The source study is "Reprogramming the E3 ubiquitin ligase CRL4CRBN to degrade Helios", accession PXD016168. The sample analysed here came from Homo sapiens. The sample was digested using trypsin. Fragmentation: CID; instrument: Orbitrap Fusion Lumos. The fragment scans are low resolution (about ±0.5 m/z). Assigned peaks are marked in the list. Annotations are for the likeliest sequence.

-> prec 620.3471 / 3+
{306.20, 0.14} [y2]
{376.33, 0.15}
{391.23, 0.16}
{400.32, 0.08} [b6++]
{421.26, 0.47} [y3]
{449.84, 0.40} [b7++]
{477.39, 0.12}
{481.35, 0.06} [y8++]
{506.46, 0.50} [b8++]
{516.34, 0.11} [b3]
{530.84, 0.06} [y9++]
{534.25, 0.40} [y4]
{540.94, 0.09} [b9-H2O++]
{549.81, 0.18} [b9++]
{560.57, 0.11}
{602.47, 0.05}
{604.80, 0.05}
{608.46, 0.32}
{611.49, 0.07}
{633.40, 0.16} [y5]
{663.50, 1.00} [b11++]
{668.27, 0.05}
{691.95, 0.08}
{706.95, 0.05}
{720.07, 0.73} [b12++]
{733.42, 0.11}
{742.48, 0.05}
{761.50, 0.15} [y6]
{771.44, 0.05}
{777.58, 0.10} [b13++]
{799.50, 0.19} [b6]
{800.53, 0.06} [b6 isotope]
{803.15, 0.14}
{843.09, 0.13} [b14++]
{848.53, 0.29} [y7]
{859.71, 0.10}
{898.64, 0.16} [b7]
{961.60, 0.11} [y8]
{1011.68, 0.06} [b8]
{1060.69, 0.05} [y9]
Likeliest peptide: [+229.1629]-ASQPSVVISQVIDMR (confidence 99%)
Mods: a TMT 6/10/11-plex tag on the N-terminus | Elemental formula: C77[13C]4H140N21[15N]O25S | Error: +0.5 ppm | Intensity explained: 77% | Bonds covered: 10 of 14 | Protein: Serine/threonine-protein kinase MRCK alpha (CDC42BPA, Q5VT25) | Residues: 1123-1137 | Observed mass: 1858.019 Da | Residues the ladder does not order: A1-Q3, P4-V6